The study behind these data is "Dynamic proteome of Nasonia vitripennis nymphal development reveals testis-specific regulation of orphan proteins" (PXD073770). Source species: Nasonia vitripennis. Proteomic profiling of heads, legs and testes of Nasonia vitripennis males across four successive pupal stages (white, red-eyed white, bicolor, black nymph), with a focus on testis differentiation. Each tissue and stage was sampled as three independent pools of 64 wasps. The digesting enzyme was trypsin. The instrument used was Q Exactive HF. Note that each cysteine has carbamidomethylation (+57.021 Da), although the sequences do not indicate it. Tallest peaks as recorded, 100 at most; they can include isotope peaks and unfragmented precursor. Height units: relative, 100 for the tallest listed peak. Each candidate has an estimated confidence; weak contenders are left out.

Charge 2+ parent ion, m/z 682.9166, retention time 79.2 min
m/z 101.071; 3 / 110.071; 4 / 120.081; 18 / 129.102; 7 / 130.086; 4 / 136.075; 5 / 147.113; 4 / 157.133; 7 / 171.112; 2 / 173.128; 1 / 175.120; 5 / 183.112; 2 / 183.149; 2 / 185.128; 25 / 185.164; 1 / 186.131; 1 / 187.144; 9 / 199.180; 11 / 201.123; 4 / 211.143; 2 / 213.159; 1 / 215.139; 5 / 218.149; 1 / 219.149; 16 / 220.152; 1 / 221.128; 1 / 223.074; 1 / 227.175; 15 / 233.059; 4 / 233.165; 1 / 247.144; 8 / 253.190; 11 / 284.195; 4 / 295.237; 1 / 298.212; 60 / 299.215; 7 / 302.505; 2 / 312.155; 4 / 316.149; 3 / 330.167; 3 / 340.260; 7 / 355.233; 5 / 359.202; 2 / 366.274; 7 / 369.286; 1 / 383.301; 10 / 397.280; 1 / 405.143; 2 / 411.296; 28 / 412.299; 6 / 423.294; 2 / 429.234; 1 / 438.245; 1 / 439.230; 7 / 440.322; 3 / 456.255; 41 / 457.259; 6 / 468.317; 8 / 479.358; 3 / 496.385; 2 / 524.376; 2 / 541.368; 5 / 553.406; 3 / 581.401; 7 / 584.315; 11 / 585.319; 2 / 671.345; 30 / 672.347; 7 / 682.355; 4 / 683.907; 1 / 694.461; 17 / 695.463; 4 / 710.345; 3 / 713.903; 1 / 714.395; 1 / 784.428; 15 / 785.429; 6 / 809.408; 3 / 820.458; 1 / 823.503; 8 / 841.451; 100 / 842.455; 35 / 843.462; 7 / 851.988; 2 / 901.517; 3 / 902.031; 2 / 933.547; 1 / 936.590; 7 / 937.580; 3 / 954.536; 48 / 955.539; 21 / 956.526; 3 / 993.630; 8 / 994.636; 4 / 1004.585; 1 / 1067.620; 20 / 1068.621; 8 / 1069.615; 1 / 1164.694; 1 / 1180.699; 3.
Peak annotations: 175.120 [y1]; 359.202 [y3]; 456.255 [y4]; 584.315 [y5]; 671.345 [y6]; 784.428 [y7]; 841.451 [y8]; 954.536 [y9]; 1067.620 [y10]; 1180.699 [y11]; 185.128 [b2]; 298.212 [b3]; 411.296 [b4]; 524.376 [b5]; 581.401 [b6]; 438.245 [y4-H2O]; 439.230 [y4-NH3]; 157.133 [a2]; 383.301 [a4]; 496.385 [a5]; 553.406 [a6]; 171.112 [int. LG]; 173.128 [int. LS-CO]; 183.112 [int. LS-H2O]; 199.180 [int. IL-CO]; 201.123 [int. LS]; 227.175 [int. IL]; 284.195 [int. LLG]; 340.260 [int. ILL]; 397.280 [int. ILLG]; 101.071 [immonium Q]; 186.131 [b2 iso1]; 299.215 [b3 iso1]; 412.299 [b4 iso1]; 457.259 [y4 iso1]; 585.319 [y5 iso1]; 672.347 [y6 iso1]; 785.429 [y7 iso1]; 842.455 [y8 iso1]; 843.462 [y8 iso2]; 955.539 [y9 iso1]; 1068.621 [y10 iso1]; 1069.615 [y10 iso2]
Sequence: LAILLGLSQPPSR, probability 99%
Modifications: none
Chemical formula: C62H109N17O17
Monoisotopic mass: 1363.8187 Da
From protein: Eukaryotic translation initiation factor 3 subunit A (100116055, A0A7M7GFH7)
Precursor neutral mass: 1363.819 Da